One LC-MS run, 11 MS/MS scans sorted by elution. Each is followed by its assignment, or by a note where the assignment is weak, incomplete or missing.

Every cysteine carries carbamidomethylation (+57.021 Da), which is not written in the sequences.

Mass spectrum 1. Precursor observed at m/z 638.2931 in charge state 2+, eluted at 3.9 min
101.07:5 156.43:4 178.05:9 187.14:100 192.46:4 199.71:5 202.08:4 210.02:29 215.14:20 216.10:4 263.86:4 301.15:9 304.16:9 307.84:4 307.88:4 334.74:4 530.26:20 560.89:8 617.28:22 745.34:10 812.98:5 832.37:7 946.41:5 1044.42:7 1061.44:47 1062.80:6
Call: TIDNSQSPEER
Estimated probability: 0.99
Also possible: -
Identified fragments: a2 = 187.14, y9 = 1061.44, y5 = 617.28, b2 = 215.14, y4 = 530.26, y6 = 745.34, y2 = 304.16, y9-NH3 = 1044.42, y7 = 832.37, immonium Q = 101.07, y8 = 946.41, internal-SQ = 216.10, internal-NS = 202.08

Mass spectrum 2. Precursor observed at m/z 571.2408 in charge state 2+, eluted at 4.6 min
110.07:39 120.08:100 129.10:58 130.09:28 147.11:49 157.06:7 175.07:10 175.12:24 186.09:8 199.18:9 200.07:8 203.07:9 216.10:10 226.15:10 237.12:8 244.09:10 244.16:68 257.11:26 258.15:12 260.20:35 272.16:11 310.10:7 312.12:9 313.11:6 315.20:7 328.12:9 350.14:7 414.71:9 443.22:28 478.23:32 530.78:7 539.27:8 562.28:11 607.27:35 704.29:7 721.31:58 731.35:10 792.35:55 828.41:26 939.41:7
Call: SDFANESSER
Estimated probability: 0.95
Also possible: -
Identified fragments: immonium F = 120.08, y6 = 721.31, y7 = 792.35, y5 = 607.27, y4 = 478.23, y1 = 175.12, a2 = 175.07, b2 = 203.07, b3 = 350.14, y6-NH3 = 704.29, y8 = 939.41

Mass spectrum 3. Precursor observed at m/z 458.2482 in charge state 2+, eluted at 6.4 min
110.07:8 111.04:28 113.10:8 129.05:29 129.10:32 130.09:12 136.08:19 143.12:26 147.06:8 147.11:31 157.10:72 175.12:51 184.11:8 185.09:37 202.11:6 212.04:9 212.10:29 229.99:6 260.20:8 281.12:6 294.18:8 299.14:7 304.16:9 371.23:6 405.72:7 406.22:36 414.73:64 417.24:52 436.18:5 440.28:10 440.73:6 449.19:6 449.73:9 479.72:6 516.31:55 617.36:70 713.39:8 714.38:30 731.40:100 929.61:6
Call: SPNTVLER
Estimated probability: 0.99
Also possible: -
Identified fragments: y6 = 731.40, a2 = 157.10, y5 = 617.36, y7(2+) = 414.73, y4 = 516.31, y3 = 417.24, y1 = 175.12, b2 = 185.09, y7-NH3(2+) = 406.22, y6-NH3 = 714.38, internal-PN = 212.10, precursor-NH3(2+) = 449.73, y2 = 304.16, internal-PN-CO = 184.11, y6-H2O = 713.39, y7-H2O(2+) = 405.72, b3 = 299.14, b3-H2O = 281.12

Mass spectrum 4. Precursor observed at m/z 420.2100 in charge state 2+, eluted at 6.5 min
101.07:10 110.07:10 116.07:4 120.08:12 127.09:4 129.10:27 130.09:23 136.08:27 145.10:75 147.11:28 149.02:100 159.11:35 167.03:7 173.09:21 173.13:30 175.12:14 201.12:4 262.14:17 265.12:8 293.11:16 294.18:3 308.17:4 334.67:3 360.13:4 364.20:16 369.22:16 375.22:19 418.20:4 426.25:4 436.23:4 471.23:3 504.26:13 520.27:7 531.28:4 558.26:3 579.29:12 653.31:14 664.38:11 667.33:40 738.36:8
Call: TAYELDK
Estimated probability: 0.98
Also possible: -
Identified fragments: a2 = 145.10, y5 = 667.33, y1 = 147.11, immonium Y = 136.08, y1-H2O = 129.10, y1-NH3 = 130.09, b2 = 173.09, y3 = 375.22, y2 = 262.14, internal-YE = 293.11, y4 = 504.26, y6 = 738.36, internal-YE-CO = 265.12

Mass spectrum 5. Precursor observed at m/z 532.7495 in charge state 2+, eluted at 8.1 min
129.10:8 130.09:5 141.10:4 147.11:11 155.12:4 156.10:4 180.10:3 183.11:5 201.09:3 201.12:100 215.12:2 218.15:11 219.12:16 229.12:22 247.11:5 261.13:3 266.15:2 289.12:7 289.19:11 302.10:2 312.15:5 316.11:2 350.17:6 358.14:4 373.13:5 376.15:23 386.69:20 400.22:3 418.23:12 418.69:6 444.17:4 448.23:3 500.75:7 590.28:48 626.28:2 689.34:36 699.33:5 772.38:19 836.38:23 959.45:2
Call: DIM[+15.9949]VGDEAAK
Estimated probability: 0.99
Also possible: -
Identified fragments: a2 = 201.12, y6 = 590.28, y7 = 689.34, b3 = 376.15, y8 = 836.38, b2 = 229.12, y8-CH4SO(2+) = 386.69, y8-CH4SO = 772.38, internal-M[+15.9949]V-CO = 219.12, y4 = 418.23, y1 = 147.11, y3 = 289.19, y2 = 218.15, y1-H2O = 129.10, precursor-CH4SO(2+) = 500.75, y8(2+) = 418.69, internal-M[+15.9949]V = 247.11, b3-CH4SO = 312.15, internal-GDEA = 373.13, y1-NH3 = 130.09, b3-H2O = 358.14, y4-H2O = 400.22, internal-IM[+15.9949] = 261.13, internal-EA = 201.09, internal-DEA = 316.11, internal-GDE = 302.10

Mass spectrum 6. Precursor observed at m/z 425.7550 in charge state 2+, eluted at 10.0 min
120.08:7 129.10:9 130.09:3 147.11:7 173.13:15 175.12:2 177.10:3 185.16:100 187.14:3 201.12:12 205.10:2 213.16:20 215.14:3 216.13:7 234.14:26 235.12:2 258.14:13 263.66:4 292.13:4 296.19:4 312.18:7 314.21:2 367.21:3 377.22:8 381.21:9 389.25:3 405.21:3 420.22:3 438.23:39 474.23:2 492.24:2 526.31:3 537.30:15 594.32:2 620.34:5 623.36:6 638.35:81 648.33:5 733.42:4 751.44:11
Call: VITVGFSK
Estimated probability: 0.99
Also possible: -
Identified fragments: a2 = 185.16, y6 = 638.35, y4 = 438.23, y2 = 234.14, b2 = 213.16, internal-TV-CO = 173.13, y5 = 537.30, internal-TVG = 258.14, internal-TV = 201.12, y7 = 751.44, y1-H2O = 129.10, y3 = 381.21, y2-H2O = 216.13, y1 = 147.11, immonium F = 120.08, y6-H2O = 620.34, y7-H2O = 733.42, internal-GFS = 292.13, b3-H2O = 296.19, y1-NH3 = 130.09, internal-TVGF = 405.21, internal-IT-CO = 187.14, internal-GF-CO = 177.10, y7-H2O(2+) = 367.21, internal-IT = 215.14, y4-H2O = 420.22, internal-GF = 205.10, b3 = 314.21

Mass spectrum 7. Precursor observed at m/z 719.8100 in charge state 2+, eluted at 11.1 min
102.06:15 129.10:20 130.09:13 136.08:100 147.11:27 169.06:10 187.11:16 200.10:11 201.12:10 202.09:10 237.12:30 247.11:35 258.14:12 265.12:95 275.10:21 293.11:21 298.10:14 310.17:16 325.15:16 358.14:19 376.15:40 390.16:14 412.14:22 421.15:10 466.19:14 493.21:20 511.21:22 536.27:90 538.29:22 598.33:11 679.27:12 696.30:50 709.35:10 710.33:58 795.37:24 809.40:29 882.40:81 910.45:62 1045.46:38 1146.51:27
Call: EYTYSVCPYEK
Estimated probability: 0.98
Also possible: -
Identified fragments: immonium Y = 136.08, a2 = 265.12, y4 = 536.27, y7 = 882.40, y5 = 696.30, b3-H2O = 376.15, y8 = 1045.46, y1 = 147.11, y9 = 1146.51, y6 = 795.37, b2-H2O = 275.10, b2 = 293.11, y1-H2O = 129.10, internal-SV = 187.11, a1 = 102.06, internal-PYE = 390.16, y1-NH3 = 130.09, y2-H2O = 258.14, y5-NH3 = 679.27, internal-CPY = 421.15

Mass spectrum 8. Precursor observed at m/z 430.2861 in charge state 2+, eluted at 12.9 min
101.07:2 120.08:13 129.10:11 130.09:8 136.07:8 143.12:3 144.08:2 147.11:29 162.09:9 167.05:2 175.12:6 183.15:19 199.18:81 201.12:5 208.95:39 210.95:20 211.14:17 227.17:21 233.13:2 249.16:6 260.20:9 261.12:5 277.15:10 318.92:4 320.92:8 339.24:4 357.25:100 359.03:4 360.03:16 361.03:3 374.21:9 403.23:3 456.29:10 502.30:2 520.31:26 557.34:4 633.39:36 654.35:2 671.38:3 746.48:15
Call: IIIYPIK
Estimated probability: 0.98
Also possible: -
Identified fragments: y3 = 357.25, a2 = 199.18, y5 = 633.39, y1 = 147.11, y4 = 520.31, b2 = 227.17, internal-PI-CO = 183.15, internal-PI = 211.14, y6 = 746.48, y1-H2O = 129.10, internal-IY = 277.15, y2 = 260.20, internal-IYP = 374.21, immonium Y = 136.07, y1-NH3 = 130.09, internal-IY-CO = 249.16, internal-YP = 261.12, y3-H2O = 339.24, internal-YP-CO = 233.13, y4-H2O = 502.30

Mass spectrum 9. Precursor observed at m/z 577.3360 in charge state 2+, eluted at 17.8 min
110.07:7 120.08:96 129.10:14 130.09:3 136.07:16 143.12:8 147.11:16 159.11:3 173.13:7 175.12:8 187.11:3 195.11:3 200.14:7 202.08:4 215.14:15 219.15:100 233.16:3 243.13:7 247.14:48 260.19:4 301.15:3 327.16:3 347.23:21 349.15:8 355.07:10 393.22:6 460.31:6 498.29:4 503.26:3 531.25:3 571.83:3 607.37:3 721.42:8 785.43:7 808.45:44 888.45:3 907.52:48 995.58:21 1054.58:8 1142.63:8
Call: VFVSNFLSLK
Estimated probability: 0.99
Also possible: -
Identified fragments: a2 = 219.15, immonium F = 120.08, b2 = 247.14, y8 = 907.52, y7 = 808.45, y3 = 347.23, y1 = 147.11, y1-H2O = 129.10, internal-SNF = 349.15, y9 = 1054.58, y6 = 721.42, y4 = 460.31, y2 = 260.19, internal-SN = 202.08, internal-VS = 187.11, internal-VS-CO = 159.11, internal-VSN = 301.15, y5 = 607.37, y1-NH3 = 130.09

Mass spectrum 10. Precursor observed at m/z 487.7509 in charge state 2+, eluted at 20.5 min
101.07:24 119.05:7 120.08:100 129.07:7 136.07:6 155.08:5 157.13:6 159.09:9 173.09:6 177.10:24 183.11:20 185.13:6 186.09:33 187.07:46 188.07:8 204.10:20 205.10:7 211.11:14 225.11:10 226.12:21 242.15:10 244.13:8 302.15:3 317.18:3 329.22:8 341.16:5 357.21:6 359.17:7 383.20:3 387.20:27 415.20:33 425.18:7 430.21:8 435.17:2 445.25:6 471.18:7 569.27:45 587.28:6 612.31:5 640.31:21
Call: [-17.0265]-QVGFATAIQG
Estimated probability: 0.85
Also possible: none of these 0.15
Identified fragments: immonium F = 120.08, y2-NH3 = 187.07, b6-H2O = 569.27, y2-H2O = 186.09, b4 = 415.20, a4 = 387.20, immonium Q = 101.07, internal-GF-CO = 177.10, internal-ATA-H2O = 226.12, b7-H2O = 640.31, y2 = 204.10, a2 = 183.11, b2 = 211.11, internal-IQ = 242.15, internal-ATA = 244.13, internal-GF = 205.10, internal-ATAI = 357.21, internal-AT = 173.09, b6 = 587.28, internal-AI = 185.13, internal-AI-CO = 157.13, internal-AT-H2O = 155.08, y3 = 317.18

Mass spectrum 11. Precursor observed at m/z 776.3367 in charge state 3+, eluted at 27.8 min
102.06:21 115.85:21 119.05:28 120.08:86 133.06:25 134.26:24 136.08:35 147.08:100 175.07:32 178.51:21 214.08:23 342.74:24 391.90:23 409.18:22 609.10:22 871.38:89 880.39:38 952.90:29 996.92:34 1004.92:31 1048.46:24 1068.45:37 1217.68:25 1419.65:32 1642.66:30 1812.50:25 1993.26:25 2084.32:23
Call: none found

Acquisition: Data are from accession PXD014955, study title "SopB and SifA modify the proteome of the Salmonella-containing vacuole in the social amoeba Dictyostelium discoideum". Organisms in this study: Dictyostelium discoideum and Salmonella enterica subsp. enterica serovar Typhimurium str. 14028S. Sample conditions: fraction: gel slice 6. Cleaved with trypsin. Acquired on Q Exactive with HCD.